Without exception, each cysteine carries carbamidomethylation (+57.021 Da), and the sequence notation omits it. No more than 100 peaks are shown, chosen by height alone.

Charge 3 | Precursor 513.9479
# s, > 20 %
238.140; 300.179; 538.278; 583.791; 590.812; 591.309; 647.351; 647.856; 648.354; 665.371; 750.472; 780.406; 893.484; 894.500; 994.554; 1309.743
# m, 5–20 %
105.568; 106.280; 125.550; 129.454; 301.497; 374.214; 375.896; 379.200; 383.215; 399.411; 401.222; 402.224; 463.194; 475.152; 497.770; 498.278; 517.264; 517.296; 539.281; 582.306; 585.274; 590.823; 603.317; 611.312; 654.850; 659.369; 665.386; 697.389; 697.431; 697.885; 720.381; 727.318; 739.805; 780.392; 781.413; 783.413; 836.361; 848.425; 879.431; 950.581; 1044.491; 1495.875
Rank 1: FVLWTIDKYAGAR [99%]
Elemental formula: C74H110N18O18 | Calculated mass: 1538.8245 Da | Precursor error: -1.7 ppm
Peak labels: 374.214: y4, 497.770: y9++, 582.306: y10-NH3++, 590.812: y10++, 647.351: b5, 648.354: y6-NH3, 665.371: y6, 780.406: y7, 781.413: y7 isotope, 893.484: y8

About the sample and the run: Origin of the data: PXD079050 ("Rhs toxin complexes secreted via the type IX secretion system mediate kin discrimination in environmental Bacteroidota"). The sample analysed here came from Chryseobacterium nematophagum. Conditions of this sample: material: culture supernatant (secreted proteins); genotype: wild type; time: overnight culture; extract: TCA precipitation. The digest was prepared with trypsin. Acquired on timsTOF HT.